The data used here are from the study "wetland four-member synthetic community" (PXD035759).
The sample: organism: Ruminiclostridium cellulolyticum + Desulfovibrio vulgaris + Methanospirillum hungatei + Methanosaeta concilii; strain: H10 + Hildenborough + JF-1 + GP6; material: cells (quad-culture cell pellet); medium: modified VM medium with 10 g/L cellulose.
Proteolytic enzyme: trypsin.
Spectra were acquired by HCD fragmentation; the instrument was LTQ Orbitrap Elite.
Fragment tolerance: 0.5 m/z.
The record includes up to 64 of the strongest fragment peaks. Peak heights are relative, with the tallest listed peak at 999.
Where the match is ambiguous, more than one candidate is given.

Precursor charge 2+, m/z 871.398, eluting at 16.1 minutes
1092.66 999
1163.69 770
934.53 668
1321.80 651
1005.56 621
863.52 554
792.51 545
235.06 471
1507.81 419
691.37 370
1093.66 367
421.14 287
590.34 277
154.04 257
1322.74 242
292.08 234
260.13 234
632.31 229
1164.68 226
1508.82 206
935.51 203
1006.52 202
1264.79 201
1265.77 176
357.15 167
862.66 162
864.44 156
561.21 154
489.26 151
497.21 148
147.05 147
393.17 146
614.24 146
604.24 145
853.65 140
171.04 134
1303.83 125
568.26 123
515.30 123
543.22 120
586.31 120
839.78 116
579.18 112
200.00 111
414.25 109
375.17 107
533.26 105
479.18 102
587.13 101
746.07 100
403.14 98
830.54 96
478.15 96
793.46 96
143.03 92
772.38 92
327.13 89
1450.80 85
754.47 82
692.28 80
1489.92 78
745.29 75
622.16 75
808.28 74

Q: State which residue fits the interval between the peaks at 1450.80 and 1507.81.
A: Here the gap is 57.01, a match for glycine (G) with its residue mass of 57.02.

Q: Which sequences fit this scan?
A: SM(+15.99)GEGTASAAATTTNDIK - very high

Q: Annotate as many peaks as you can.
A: y1 147.05, b2 235.06, y2 260.13, b3 292.08, y3 375.17, a4 393.17, b4-18 403.14, b4 421.14, b5 478.15, y4 489.26, b6-18 561.21, b6 579.18, y5 590.34, a7 622.16, b7-18 632.31, y6 691.37, y6 13C 692.28, y16-18(2+) 745.29, y16(2+) 754.47, y7 792.51, y7 13C 793.46, b9 808.28, precursor-18(2+) 862.66, y8 863.52, y8 13C 864.44, y9 934.53, y9 13C 935.51, y10 1005.56, y10 13C 1006.52, y11 1092.66, y11 13C 1093.66, y12 1163.69, y12 13C 1164.68, y13 1264.79, y13 13C 1265.77, y14 1321.80, y14 13C 1322.74, y15 1450.80, y16-18 1489.92, y16 1507.81, y16 13C 1508.82

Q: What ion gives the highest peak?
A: The annotation at m/z 1092.66 is y11, which stands for the last 11 residues (SAAATTTNDIK), charge 1+.

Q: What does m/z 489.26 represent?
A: For m/z 489.26, the assignment is y4: the last 4 residues (NDIK), charge 1+.